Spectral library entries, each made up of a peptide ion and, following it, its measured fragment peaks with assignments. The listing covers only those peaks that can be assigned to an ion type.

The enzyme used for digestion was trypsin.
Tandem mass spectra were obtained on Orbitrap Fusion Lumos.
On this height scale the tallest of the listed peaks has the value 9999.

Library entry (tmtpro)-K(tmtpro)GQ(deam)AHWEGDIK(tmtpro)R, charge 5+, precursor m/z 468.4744
110.071(4563) imm H
159.092(3180) imm W
305.214(2667) intact tag
360.756(4085) y3++
377.897(993) b5+++
378.232(1080) b5+++ isotope
462.292(6779) b3++
497.812(9999) b4++
511.301(3737) y6++
566.339(4349) b5++
604.340(6129) y7++
672.872(1654) y8++
801.420(1273) y11++
ID confidence: 0.95

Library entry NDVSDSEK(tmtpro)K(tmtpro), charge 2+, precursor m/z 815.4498
202.082(445) a2+
230.077(3170) b2+
305.214(2233) intact tag
329.145(1860) b3+
451.319(4615) y1+
550.351(9999) y4++
607.866(2366) y5++
649.381(475) SEK(tmtpro) internal
651.381(4752) y6++
691.910(529) y7-H2O++
700.915(7553) y7++
758.425(1132) y8++
806.443(3542) prec-H2O++
806.936(4812) prec-NH3++
883.622(1219) y2+
1099.695(1180) y4+
1151.588(527) a8+
1179.580(3068) b8+
1214.723(1379) y5+
1301.751(2789) y6+
ID confidence: 0.99

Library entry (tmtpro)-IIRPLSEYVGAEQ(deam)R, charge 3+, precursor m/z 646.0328
175.119(6430) y1+
287.134(1456) y2-NH3+
304.161(9999) y2+
305.215(1237) intact tag
344.245(2862) b3++
384.258(878) b4-NH3++
390.305(716) a1+
418.297(4175) b1+
531.380(2455) b2+
544.234(872) y5-NH3+
557.352(2409) b7++
561.262(2725) y5+
638.880(2942) b8++
660.334(2603) y6+
670.457(3833) b3-NH3+
688.418(2193) b9++
716.927(5585) b10++
752.446(3638) b11++
816.968(5149) b12++
823.392(4600) y7+
952.440(1089) y8+
1039.467(3449) y9+
1096.673(584) b7-NH3+
1152.549(666) y10+
1231.591(812) y11-H2O+
1249.601(8129) y11+
1388.688(801) y12-NH3+
1501.763(1605) y13-NH3+
ID confidence: 0.99